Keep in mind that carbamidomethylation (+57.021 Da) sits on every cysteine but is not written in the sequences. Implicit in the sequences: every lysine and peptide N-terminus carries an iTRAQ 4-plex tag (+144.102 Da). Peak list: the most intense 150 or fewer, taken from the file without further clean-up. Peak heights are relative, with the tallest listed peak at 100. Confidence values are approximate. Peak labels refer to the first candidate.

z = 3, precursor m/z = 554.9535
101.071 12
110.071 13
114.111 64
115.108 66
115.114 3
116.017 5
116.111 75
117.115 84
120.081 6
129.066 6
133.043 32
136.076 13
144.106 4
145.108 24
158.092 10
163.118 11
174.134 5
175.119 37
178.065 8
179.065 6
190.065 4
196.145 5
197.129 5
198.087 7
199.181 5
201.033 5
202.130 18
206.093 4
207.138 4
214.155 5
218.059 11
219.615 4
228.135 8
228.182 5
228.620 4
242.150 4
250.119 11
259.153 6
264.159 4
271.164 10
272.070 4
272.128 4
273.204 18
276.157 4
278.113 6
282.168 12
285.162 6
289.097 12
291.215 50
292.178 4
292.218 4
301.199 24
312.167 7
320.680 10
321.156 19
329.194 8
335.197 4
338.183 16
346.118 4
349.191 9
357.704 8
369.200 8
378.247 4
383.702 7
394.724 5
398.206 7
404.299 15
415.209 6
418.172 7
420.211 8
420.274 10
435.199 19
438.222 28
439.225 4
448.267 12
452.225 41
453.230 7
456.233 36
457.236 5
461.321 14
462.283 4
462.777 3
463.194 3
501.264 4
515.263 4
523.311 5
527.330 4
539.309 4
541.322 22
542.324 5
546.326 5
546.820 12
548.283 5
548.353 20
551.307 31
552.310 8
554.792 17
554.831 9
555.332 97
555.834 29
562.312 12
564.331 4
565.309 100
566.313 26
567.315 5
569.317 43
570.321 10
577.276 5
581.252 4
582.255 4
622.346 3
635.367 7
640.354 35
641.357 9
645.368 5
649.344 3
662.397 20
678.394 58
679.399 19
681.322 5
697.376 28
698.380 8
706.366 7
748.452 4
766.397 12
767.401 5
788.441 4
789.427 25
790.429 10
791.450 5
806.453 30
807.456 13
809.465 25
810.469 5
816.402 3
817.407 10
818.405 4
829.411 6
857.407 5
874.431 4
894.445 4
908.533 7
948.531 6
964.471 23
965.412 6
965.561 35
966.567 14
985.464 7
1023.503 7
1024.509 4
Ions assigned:
| m/z | ion |
|---|---|
| 175.119 | y1 +R |
| 338.183 | y2 +Y |
| 452.225 | y3 +N |
| 565.309 | y4 +I |
| 678.394 | y5 +I |
| 806.453 | y6 +Q |
| 1023.503 | y8 +GC |
| 282.168 | b1 +H |
| 369.200 | b2 +S |
| 456.233 | b3 +S |
| 228.620 | b3 2+ |
| 569.317 | b4 +L |
| 285.162 | b4 2+ |
| 640.354 | b5 +A |
| 320.680 | b5 2+ |
| 697.376 | b6 +G |
| 349.191 | b6 2+ |
| 857.407 | b7 +C |
| 985.464 | b8 +Q |
| 158.092 | y1-NH3 |
| 321.156 | y2-NH3 |
| 435.199 | y3-NH3 |
| 548.283 | y4-NH3 |
| 789.427 | y6-NH3 |
| 438.222 | b3-H2O |
| 219.615 | b3-H2O 2+ |
| 551.307 | b4-H2O |
| 276.157 | b4-H2O 2+ |
| 622.346 | b5-H2O |
| 541.322 | a4 |
| 829.411 | a7 |
| 129.066 | internal AG |
| 190.065 | internal GC-CO |
| 214.155 | internal QI-CO |
| 218.059 | internal GC |
| 228.135 | internal IN |
| 242.150 | internal QI |
| 250.119 | internal NY-CO |
| 278.113 | internal NY |
| 289.097 | internal CQ |
| 346.118 | internal GCQ |
| 515.263 | internal CQII |
| 101.071 | immonium Q |
| 110.071 | immonium H |
| 133.043 | immonium C(cam) |
| 136.076 | immonium Y |
| 145.108 | whole tag |
| 114.111 | tag reporter |
| 115.108 | tag reporter |
| 115.114 | tag reporter |
| 116.111 | tag reporter |
| 117.115 | tag reporter |
| 439.225 | b3-H2O iso1 |
| 453.230 | y3 iso1 |
| 457.236 | b3 iso1 |
| 542.324 | a4 iso1 |
| 552.310 | b4-H2O iso1 |
| 566.313 | y4 iso1 |
| 567.315 | y4 iso2 |
| 570.321 | b4 iso1 |
| 641.357 | b5 iso1 |
| 679.399 | y5 iso1 |
| 698.380 | b6 iso1 |
| 790.429 | y6-NH3 iso1 |
| 807.456 | y6 iso1 |
| 1024.509 | y8 iso1 |
Top hit: HSSLAGCQIINYR
Chance of being right: 0.99
Could also be: none
Modified residues: only the fixed ones
Chemical formula: C68[13C]3H115N22[15N]O21S
Calculated mass: 1661.8430 Da
Precursor mass error: -2.6 ppm
Bonds covered: 12 of 12
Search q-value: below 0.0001
Measured neutral mass: 1661.839 Da
Stretches of unproven order: none

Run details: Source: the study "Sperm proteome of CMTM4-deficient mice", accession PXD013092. Taxon: Mus musculus. Enzyme: trypsin. Recorded on Q Exactive.